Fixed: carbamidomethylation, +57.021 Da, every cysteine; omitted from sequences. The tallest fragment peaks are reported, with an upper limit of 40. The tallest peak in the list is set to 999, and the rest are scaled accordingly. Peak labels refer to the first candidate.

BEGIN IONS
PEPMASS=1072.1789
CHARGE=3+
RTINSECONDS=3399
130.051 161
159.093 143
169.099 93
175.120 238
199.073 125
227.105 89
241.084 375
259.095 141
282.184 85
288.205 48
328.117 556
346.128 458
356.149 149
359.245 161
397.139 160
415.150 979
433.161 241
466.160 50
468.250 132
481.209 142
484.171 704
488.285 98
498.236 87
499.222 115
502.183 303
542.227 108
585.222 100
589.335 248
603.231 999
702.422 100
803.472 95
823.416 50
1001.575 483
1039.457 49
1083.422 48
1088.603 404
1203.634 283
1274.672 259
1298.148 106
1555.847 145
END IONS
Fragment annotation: y1 (175.120), y2 (288.205), y3 (359.245), y4 (488.285), y5 (589.335), y6 (702.422), y7 (803.472), y9 (1001.575), y10 (1088.603), y11 (1203.634), y12 (1274.672), y15 (1555.847), b1 (130.051), b2 (259.095), b3 (346.128), b4 (433.161), b2-H2O (241.084), b3-H2O (328.117), b4-H2O (415.150), b5-H2O (502.183), b6-H2O (603.231), int(PA) (169.099), int(PE) (227.105), int(PAL) (282.184), int(PEE) (356.149), int(PALAD) (468.250), int(PGNGAT) (498.236), int(PEEW) (542.227), imm. W (159.093)
Best hit: (+42.01)-SESSSTPGNGATPEEWPALADSPTTLTEALR (confident, 99%)
Chemical formula: C136H212N36O54; Explained intensity: 82%; Bonds covered: 16 of 30; Protein match: Ephexin-1 (NGEF, Q8N5V2); Taxon: Homo sapiens; Observed mass: 3213.515 Da; Stretches of unproven order: S5-W16, P17-L19, P23-T24

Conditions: The origin of the sample is Homo sapiens. The data were collected using HCD fragmentation.